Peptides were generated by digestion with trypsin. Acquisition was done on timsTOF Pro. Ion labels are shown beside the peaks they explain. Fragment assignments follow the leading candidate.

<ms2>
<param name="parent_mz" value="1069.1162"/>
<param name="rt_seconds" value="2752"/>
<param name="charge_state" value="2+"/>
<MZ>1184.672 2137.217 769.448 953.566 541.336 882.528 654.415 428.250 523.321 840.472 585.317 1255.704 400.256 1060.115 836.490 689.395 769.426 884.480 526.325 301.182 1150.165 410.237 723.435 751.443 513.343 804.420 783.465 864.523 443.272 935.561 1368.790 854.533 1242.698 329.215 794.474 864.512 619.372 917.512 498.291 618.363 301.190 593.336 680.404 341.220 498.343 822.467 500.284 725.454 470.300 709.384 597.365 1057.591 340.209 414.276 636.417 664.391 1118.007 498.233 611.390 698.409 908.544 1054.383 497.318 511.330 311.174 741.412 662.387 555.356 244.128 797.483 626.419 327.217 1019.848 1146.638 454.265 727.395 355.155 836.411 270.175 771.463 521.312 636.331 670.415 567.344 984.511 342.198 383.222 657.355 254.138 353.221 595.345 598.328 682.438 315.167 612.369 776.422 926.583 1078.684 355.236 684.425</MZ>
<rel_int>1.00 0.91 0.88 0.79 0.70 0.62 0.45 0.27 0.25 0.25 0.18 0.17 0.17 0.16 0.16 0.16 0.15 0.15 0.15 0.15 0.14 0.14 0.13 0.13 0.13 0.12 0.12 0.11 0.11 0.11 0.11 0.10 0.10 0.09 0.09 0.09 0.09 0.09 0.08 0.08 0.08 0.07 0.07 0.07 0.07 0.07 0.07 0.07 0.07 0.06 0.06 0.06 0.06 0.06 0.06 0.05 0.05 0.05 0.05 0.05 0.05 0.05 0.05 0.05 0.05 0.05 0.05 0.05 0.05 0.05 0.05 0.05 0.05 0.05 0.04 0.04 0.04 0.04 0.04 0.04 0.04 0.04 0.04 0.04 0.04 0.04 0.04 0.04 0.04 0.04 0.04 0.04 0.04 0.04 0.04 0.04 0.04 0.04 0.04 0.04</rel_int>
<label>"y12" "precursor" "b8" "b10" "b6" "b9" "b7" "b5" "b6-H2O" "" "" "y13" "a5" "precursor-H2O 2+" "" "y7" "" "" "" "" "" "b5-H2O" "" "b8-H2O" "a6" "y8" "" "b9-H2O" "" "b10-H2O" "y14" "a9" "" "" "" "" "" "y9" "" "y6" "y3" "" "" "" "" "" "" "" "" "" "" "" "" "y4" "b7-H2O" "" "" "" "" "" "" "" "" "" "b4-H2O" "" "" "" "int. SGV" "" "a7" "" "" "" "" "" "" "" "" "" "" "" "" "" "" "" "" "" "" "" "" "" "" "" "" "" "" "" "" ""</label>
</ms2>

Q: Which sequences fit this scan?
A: ALSGVLLDLAPVALDAGFLGPK
Confidence in the match: very high

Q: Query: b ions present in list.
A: b5, b6, b7, b8, b9 and b10.

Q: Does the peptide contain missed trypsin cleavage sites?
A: Missed sites: 0.